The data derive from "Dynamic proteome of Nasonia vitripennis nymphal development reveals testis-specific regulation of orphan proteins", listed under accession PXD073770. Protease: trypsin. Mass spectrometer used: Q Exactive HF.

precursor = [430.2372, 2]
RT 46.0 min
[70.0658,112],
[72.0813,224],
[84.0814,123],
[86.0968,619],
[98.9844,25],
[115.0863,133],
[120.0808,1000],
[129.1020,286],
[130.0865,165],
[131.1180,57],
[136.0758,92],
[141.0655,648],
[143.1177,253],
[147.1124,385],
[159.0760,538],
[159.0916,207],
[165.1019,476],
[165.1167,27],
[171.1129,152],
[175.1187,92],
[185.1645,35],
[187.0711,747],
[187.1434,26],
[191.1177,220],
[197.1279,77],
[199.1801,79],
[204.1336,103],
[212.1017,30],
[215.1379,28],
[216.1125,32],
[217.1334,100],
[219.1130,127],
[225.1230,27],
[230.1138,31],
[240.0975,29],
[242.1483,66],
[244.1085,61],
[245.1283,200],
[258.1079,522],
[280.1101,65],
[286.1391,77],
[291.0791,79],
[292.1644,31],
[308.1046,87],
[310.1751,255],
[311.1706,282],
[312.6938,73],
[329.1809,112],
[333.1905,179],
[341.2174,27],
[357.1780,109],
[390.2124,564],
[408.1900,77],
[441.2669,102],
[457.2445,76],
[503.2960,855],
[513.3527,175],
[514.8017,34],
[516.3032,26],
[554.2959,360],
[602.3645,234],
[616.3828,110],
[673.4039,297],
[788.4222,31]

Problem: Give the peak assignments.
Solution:
147.1124,y1
333.1905,y2
390.2124,y3
503.2960,y4
602.3645,y5
673.4039,y6
788.4222,y7
187.0711,b2
258.1079,b3
357.1780,b4
129.1020,y1-18
130.0865,y1-17
240.0975,b3-18
159.0760,a2
230.1138,a3
329.1809,a4
143.1177,int. AV-28
171.1129,int. AV
216.1125,int. GW-28
244.1085,int. GW
286.1391,int. DAV
341.2174,int. AVIG
72.0813,V immonium
84.0814,K-17 immonium
86.0968,L/I immonium
159.0916,W immonium

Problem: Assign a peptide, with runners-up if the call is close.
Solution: ADAVIGWK, confident, 99%